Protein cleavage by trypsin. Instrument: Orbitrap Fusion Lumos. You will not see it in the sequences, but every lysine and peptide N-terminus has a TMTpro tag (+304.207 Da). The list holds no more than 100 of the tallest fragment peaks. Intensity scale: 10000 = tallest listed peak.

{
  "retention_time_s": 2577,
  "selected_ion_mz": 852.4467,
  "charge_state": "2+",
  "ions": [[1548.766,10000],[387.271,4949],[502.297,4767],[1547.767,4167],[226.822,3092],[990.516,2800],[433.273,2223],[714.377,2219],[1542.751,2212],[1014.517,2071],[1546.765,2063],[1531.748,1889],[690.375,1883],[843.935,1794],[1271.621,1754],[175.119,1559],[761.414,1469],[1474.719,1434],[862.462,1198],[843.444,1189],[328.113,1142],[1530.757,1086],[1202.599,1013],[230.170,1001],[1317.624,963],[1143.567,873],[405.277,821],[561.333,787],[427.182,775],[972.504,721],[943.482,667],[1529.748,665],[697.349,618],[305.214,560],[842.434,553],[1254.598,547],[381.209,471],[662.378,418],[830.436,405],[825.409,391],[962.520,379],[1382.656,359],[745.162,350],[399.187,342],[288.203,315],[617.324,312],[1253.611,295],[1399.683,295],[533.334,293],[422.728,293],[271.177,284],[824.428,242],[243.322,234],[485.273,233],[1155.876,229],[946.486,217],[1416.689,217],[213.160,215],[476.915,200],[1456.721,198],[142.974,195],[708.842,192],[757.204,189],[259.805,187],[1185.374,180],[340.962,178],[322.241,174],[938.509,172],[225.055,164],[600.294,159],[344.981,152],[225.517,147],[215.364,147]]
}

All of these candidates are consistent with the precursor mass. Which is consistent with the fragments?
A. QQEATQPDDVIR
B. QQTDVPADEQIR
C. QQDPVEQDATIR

Option: A; peptide: QQEATQPDDVIR. Per candidate, the matched b and y ions number 20 for A, 9 for B and 8 for C.

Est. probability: 0.99
Interpreted peaks:
387.271 y3
502.297 y4
990.516 b6
433.273 b1
714.377 y6
1014.517 y9
690.375 b3
843.935 parent-NH3 2+
1271.621 y11
175.119 y1
761.414 b4
862.462 b5
843.444 parent-H2O 2+
328.113 int(PDD)
1202.599 b8
1317.624 b9
1143.567 y10
405.277 a1
561.333 b2
427.182 int(PDDV)
972.504 b6-H2O
943.482 y8
697.349 y6-NH3
305.214 intact tag
842.434 y7
1254.598 y11-NH3
662.378 a3
825.409 y7-NH3
962.520 a6
288.203 y2
617.324 y5
1253.611 y11-H2O
533.334 a2
271.177 y2-NH3
824.428 y7-H2O
485.273 y4-NH3
1416.689 b10
213.160 int(VI)
600.294 y5-NH3